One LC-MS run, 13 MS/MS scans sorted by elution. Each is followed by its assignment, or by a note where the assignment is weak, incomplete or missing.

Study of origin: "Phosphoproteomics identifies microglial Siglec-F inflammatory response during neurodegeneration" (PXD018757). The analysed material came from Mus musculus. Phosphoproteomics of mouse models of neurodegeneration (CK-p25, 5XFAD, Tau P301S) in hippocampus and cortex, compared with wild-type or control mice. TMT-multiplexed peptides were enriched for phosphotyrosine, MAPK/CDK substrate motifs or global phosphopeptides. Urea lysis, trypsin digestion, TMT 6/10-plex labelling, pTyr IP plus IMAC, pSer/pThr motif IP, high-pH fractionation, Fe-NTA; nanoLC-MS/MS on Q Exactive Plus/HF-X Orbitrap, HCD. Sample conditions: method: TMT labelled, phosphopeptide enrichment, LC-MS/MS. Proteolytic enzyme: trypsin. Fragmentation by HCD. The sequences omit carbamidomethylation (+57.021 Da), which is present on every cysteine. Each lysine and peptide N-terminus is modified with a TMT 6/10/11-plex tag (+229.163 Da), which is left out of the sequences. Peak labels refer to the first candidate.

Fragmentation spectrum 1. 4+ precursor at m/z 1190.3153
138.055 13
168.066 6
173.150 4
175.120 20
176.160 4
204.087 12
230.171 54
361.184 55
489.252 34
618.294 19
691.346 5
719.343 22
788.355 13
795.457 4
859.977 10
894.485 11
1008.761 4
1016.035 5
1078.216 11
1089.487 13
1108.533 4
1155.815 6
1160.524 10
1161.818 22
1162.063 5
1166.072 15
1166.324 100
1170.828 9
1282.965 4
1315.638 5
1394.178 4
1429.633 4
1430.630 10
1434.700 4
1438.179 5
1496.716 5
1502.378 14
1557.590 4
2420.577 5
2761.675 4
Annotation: y3 361.184, tag ion 230.171, b3 489.252, b5 719.343, y1 175.120, b4 618.294, b9 1089.487, y8 788.355, y13-H3PO4^2 894.485, y12^2 859.977, b10 1160.524, a5 691.346, y15-H3PO4^2 1016.035, y11^2 795.457, b13 1429.633
Likeliest peptide: SGDETPGSEAPGDKAVEEQGDDQDS(+79.97)EKSKPAGSDGER
Match confidence: 0.85
Lower-ranked matches: anything else (0.15)
Mass error: +1.8 ppm; Matched intensity: 50%; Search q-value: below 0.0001; Order not shown by the fragments: S1-D3, P6-E9, P11-D13, K14-S25, K27-K29, P30-D34, G35-E36

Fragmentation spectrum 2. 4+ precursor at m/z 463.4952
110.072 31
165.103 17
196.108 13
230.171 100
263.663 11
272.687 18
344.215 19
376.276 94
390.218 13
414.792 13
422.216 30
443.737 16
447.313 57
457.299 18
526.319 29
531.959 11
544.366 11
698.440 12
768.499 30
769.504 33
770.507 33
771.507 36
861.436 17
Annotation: tag ion 230.171, y1 376.276, y2 447.313, b3-H3PO4 526.319, b1 344.215, y3^2 272.687, b2 457.299, b6-H3PO4 861.436, y5 698.440, y3 544.366
Likeliest peptide: NLS(+79.97)M(+15.99)TSPPPGPAK
Match confidence: 0.85
Lower-ranked matches: NLSM(+15.99)TS(+79.97)PPPGPAK (0.10)
Positional isomers that this scan does not fully resolve.
Mass error: +5.5 ppm; Matched intensity: 57%; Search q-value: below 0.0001; Order not shown by the fragments: S3-P8, P9-G10

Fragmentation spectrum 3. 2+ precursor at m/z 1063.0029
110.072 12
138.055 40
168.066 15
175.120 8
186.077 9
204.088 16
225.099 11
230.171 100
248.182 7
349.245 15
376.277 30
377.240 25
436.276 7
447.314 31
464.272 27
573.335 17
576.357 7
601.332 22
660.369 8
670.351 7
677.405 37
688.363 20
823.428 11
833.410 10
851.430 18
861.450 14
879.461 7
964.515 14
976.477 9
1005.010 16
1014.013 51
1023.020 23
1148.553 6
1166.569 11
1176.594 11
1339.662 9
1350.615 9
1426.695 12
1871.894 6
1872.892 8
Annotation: tag ion 230.171, precursor-H3PO4^2 1014.013, y4 677.405, y2 447.314, y1 376.277, b2 464.272, b1 377.240, b3 601.332, b4 688.363, b5 851.430, a3 573.335, a1 349.245, y6-H3PO4 861.450, b6 964.515, Imm-H 110.072, y11-H3PO4 1426.695, a5 823.428, y9-H3PO4 1176.594, b8 1166.569, internal SH 225.099, b5-H2O 833.410, b10-H3PO4 1350.615, y7-H3PO4 976.477, y10-H3PO4 1339.662, a4 660.369, y3 576.357, b4-H2O 670.351, a2 436.276, b8-H2O 1148.553
Likeliest peptide: FSHSYLSDS(+79.97)DTEAK
Match confidence: 0.95
Mass error: +4.4 ppm; Matched intensity: 78%; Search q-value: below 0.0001; Order not shown by the fragments: S7-D8, S9-D10

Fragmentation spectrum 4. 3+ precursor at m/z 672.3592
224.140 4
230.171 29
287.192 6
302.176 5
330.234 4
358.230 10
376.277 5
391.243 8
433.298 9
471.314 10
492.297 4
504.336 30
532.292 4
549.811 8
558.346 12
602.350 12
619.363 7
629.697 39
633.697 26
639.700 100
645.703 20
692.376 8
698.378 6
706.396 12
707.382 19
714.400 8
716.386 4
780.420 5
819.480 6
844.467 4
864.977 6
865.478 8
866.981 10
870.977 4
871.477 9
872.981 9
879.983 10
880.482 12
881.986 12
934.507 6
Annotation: precursor-H3PO4^3 639.700, y3 504.336, tag ion 230.171, b12-H3PO4^2 707.382, b4 558.346, y5 706.396, y9^2 602.350, b3 471.314, b2 358.230, y2 433.298, b9-H3PO4^2 549.811, b6-H3PO4 714.400, y4 619.363, y6 819.480, y7 934.507, b1 287.192, y1 376.277, a2 330.234, b8-H3PO4^2 492.297
Likeliest peptide: GALSSS(+79.97)LRDLSDAGK
Match confidence: 0.60
Lower-ranked matches: GALSS(+79.97)SLRDLSDAGK (0.35)
Positional isomers that this scan does not fully resolve.

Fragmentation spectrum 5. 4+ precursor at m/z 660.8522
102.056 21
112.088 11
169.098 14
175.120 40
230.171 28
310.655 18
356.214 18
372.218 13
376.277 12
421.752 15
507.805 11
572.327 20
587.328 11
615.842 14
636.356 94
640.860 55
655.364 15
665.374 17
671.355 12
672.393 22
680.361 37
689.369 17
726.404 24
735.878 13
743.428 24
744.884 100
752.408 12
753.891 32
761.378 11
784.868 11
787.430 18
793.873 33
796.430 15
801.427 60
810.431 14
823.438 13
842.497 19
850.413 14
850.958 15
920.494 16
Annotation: b9-H3PO4^2 744.884, precursor-H3PO4^4 636.356, b10-H3PO4^2 801.427, y1 175.120, b8-H3PO4^2 680.361, b9^2 793.873, tag ion 230.171, y8-NH3 726.404, y8 743.428, y7 672.393, Imm-E 102.056, b6-H3PO4^2 572.327, y9 842.497, y9^2 421.752, y7-NH3 655.364, b11-H3PO4^2 850.958, b7-H3PO4^2 615.842, b10^2 850.413, y8^2 372.218, b9-H2O^2 784.868, Imm-R-NH3 112.088, b5-H3PO4^2 507.805
Likeliest peptide: ETKS(+79.97)QESEELVVAGGGGLRR
Match confidence: 0.50
Lower-ranked matches: ET(+79.97)KSQESEELVVAGGGGLRR (0.40)
Positional isomers that this scan does not fully resolve.

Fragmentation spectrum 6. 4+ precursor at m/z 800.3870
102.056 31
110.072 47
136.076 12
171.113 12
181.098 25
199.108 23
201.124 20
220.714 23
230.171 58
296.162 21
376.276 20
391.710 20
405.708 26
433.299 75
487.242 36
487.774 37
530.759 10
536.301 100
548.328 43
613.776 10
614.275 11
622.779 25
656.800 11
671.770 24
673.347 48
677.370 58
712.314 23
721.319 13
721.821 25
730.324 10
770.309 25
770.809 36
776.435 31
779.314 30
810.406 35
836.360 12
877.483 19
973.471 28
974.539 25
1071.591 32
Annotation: y8^2 536.301, y2 433.299, y4 677.370, tag ion 230.171, b5 673.347, Imm-H 110.072, y3 548.328, y7^2 487.774, b7^2 487.242, b12-NH3^2 770.809, b6 810.406, y8 1071.591, y5 776.435, Imm-E 102.056, b12^2 779.314, b7 973.471, b6^2 405.708, b10-H3PO4^2 622.779, y7 974.539, internal TP-H2O 181.098, b12-H2O^2 770.309, b10^2 671.770, internal TP 199.108, internal TPP 296.162, y1 376.276, internal VT 201.124, y6 877.483, internal TP-CO 171.113, Imm-Y 136.076, b12-H3PO4^2 730.324, b8^2 530.759
Likeliest peptide: NSGANHYSS(+79.97)DSQLAEGVTPPTVEDGK
Match confidence: 0.75
Lower-ranked matches: NSGANHYS(+79.97)SDSQLAEGVTPPTVEDGK (0.20)
Positional isomers that this scan does not fully resolve.

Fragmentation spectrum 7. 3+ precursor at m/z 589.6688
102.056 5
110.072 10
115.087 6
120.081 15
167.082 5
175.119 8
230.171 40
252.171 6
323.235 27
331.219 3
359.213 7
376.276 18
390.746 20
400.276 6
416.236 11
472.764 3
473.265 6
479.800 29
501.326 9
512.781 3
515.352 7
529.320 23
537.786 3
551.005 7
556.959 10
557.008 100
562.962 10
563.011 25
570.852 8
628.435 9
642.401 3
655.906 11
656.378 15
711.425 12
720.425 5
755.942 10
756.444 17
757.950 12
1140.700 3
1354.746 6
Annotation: precursor-H3PO4^3 557.008, tag ion 230.171, y6^2 479.800, y3^2 323.235, b3 529.320, y1 376.276, b5-H3PO4 711.425, b2 416.236, y10-H3PO4^2 655.906, y3-NH3 628.435, a3 501.326, y8-H3PO4^2 570.852, b1 359.213, y2-NH3 515.352, Imm-E 102.056, a1 331.219, b4 642.401, y8-H3PO4 1140.700
Likeliest peptide: EGILS(+79.97)PSELRK
Match confidence: 0.99
Mass error: +5.7 ppm; Matched intensity: 61%; Order not shown by the fragments: P6-E8, L9-R10

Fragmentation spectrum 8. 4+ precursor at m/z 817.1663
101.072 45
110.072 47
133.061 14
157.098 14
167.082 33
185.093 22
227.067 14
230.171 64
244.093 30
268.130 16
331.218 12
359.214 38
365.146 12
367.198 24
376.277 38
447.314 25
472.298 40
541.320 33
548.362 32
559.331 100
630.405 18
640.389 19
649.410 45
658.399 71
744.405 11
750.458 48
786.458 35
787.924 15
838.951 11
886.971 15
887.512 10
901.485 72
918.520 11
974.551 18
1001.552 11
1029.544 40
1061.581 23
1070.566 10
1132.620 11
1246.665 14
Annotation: b3 559.331, b6 901.485, b4 658.399, tag ion 230.171, y5 750.458, Imm-H 110.072, y4 649.410, Imm-Q 101.072, b7 1029.544, b2 472.298, y1 376.277, b1 359.214, b5 786.458, b3-H2O 541.320, internal PS-H2O 167.082, y3 548.362, internal QD 244.093, y2 447.314, y8 1061.581, internal PS 185.093, b4-H2O 640.389, y7 974.551, a4 630.405, y15^2 886.971, y13^2 787.924, internal PS-CO 157.098, y10 1246.665, a1 331.218, y9 1132.620, a7 1001.552, y12^2 744.405, y6 887.512
Likeliest peptide: ELSVQDQPSLS(+79.97)PTSLQNASSHTTTAK
Match confidence: 0.80
Lower-ranked matches: ELSVQDQPS(+79.97)LSPTSLQNASSHTTTAK (0.20)
Positional isomers that this scan does not fully resolve.

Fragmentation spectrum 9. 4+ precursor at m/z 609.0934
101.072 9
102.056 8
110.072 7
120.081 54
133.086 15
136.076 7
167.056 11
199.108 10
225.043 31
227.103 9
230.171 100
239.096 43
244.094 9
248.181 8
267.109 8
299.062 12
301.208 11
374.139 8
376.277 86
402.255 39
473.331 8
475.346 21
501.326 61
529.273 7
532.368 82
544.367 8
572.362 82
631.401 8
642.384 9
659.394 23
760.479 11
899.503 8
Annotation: tag ion 230.171, y1 376.277, b4 572.362, y3 532.368, b3 501.326, Imm-F 120.081, b2 402.255, b5 659.394, y2 475.346, y5 760.479, b1 301.208, Imm-Q 101.072, internal QD 244.094, a5 631.401, a3 473.331, a4 544.367
Likeliest peptide: ATVASSS(+79.97)QKFQDLGVK
Match confidence: 0.55
Lower-ranked matches: ATVASS(+79.97)SQKFQDLGVK (0.45)
Positional isomers that this scan does not fully resolve.

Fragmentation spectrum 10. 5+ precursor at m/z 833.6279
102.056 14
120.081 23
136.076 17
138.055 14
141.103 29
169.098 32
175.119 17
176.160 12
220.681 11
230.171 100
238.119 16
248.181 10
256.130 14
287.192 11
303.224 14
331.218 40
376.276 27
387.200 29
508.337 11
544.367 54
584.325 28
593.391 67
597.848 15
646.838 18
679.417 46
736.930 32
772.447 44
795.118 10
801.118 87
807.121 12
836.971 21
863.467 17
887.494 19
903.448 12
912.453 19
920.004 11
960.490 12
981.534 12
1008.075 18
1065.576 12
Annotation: tag ion 230.171, y7^2 593.391, y3 544.367, y9^2 679.417, y11^2 772.447, b1 331.218, internal PA 169.098, y10^2 736.930, internal PA-CO 141.103, b4-H3PO4 584.325, y1 376.276, Imm-F 120.081, y12^2 836.971, y13^2 887.494, b13-H3PO4^2 912.453, b8-H3PO4^2 646.838, internal PAS-H2O 238.119, a1 303.224, Imm-E 102.056, internal PAS 256.130, y15^2 981.534, y17^2 1065.576, y5^2 508.337
Likeliest peptide: TPSS(+79.97)PSKS(+79.97)PASFEIPASTTEADGDGLNKPAK
Match confidence: 0.65
Lower-ranked matches: TPS(+79.97)SPSKS(+79.97)PASFEIPASTTEADGDGLNKPAK (0.10); TPSS(+79.97)PS(+79.97)KSPASFEIPASTTEADGDGLNKPAK (0.10)
Positional isomers that this scan does not fully resolve.

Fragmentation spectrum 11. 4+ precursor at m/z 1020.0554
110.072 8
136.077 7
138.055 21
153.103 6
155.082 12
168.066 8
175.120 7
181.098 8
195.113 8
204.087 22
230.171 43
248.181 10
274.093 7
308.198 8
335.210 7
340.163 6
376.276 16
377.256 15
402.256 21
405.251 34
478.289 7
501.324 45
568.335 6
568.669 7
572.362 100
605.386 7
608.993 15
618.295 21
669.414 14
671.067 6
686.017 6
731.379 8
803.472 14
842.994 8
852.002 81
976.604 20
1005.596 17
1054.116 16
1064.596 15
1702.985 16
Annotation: b4 572.362, y11^2 852.002, b3 501.324, tag ion 230.171, internal PPPL 405.251, b2 402.256, b8 976.604, y14^2 1005.596, y1 376.276, y11 1702.985, y15^2 1054.116, y7 1064.596, y10^2 803.472, b5 669.414, internal PG 155.082, y11-H2O^2 842.994, internal PPL 308.198, internal PP 195.113, y3 605.386, y11^3 iso1 568.669, internal PGAN 340.163, y11^3 568.335
Likeliest peptide: TAVAPPPLPGANNSGSET(+79.97)PPPLPPKSPSFQTQK
Match confidence: 0.50
Lower-ranked matches: TAVAPPPLPGANNS(+79.97)GSETPPPLPPKSPSFQTQK (0.20); TAVAPPPLPGANNSGS(+79.97)ETPPPLPPKSPSFQTQK (0.20)
Positional isomers that this scan does not fully resolve.

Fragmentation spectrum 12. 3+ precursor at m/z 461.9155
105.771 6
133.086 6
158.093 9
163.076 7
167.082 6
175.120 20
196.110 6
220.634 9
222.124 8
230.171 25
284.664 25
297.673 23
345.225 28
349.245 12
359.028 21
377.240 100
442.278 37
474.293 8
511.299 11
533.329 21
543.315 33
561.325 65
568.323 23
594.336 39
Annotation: b1 377.240, b3 561.325, y4 442.278, b3-H2O 543.315, y3 345.225, tag ion 230.171, a3 533.329, y1 175.120, a1 349.245, y5-H3PO4 511.299, y1-NH3 158.093, b2 474.293
Likeliest peptide: FPSLTS(+79.97)PGLR
Match confidence: 0.95
Mass error: +6.1 ppm; Matched intensity: 67%; Order not shown by the fragments: L4-S6, G8-L9

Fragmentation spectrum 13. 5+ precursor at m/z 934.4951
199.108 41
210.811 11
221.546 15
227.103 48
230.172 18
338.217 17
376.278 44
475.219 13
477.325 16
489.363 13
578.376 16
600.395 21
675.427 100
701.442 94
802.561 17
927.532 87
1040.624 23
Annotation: y4 675.427, b5 701.442, b7 927.532, internal PE 227.103, y1 376.278, internal TP 199.108, b8 1040.624, b4 600.395, tag ion 230.172, y4^2 338.217, y3 578.376, y2 477.325
Likeliest peptide: LGSLTPEIVSTPSS(+79.97)PEEEDKSILNAAVLIDDSM(+15.99)PTTK
Match confidence: 0.20
Lower-ranked matches: LGSLTPEIVST(+79.97)PSSPEEEDKSILNAAVLIDDSM(+15.99)PTTK (0.15); LGSLTPEIVSTPSSPEEEDKSILNAAVLIDDS(+79.97)M(+15.99)PTTK (0.05); LGSLTPEIVS(+79.97)TPSSPEEEDKSILNAAVLIDDSM(+15.99)PTTK (0.05); anything else (0.55)
Positional isomers that this scan does not fully resolve.